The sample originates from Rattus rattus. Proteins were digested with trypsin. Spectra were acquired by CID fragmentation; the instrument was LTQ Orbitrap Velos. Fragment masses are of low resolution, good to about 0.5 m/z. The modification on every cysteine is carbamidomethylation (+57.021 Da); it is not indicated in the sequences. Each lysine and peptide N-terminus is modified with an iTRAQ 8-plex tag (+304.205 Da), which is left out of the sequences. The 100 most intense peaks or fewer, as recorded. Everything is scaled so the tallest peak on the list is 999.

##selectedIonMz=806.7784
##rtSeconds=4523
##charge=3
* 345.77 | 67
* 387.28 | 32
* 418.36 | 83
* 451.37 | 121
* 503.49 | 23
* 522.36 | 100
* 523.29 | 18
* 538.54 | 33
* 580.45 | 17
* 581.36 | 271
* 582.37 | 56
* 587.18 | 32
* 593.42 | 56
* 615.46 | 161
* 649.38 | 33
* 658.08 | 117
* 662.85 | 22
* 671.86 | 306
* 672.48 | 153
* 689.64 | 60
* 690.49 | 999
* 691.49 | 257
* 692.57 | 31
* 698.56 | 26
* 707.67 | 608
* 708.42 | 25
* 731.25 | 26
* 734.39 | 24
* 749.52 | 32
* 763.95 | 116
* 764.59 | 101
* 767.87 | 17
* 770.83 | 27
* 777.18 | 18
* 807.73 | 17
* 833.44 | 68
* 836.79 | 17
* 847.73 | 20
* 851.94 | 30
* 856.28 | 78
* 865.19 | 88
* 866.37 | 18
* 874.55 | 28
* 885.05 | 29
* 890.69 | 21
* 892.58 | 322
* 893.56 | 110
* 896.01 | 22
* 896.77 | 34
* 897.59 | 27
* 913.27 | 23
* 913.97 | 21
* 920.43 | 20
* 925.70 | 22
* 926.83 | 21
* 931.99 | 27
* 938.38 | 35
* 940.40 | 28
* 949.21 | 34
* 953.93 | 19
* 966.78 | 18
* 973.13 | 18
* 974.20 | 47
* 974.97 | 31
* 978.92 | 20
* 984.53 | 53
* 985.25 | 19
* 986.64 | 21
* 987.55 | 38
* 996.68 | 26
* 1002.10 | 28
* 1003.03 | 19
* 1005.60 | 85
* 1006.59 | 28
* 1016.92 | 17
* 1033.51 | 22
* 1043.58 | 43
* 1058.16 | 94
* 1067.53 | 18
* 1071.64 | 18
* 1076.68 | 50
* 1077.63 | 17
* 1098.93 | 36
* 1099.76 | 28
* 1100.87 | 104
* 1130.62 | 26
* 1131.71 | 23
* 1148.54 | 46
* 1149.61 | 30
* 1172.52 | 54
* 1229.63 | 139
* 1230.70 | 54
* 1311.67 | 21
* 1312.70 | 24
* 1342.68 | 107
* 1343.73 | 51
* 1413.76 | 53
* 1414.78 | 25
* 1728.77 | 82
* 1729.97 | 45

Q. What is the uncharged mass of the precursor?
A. The value is 2417.313 Da, the product of (m/z − 1.00728) and 3.

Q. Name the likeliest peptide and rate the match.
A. LYPAFM[Oxidation]EGIALSDPAAK, very strong, 99%

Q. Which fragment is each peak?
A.
345.77: y4(2+)
418.36: b1
451.37: y1
522.36: y2
523.29: y2 M+1
581.36: b2
582.37: b2 M+1
593.42: y3
615.46: b8(2+)
662.85: b9-18(2+)
671.86: b9(2+)
672.48: y4-18
690.49: y4
691.49: y4 M+1
707.67: b10(2+)
749.52: b4
763.95: b11(2+)
865.19: b13(2+)
874.55: y6-18
892.58: y6
893.56: y6 M+1
984.53: b16(2+)
987.55: y7-18
1005.60: y7
1006.59: y7 M+1
1043.58: b6
1076.68: y8
1077.63: y8 M+1
1172.52: b7
1229.63: b8
1230.70: b8 M+1
1342.68: b9
1343.73: b9 M+1
1413.76: b10
1414.78: b10 M+1
1728.77: b13
1729.97: b13 M+1

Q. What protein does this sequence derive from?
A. Active breakpoint cluster region-related protein (Abr, A0A0G2JTR4, Rattus norvegicus), residues 737 to 753.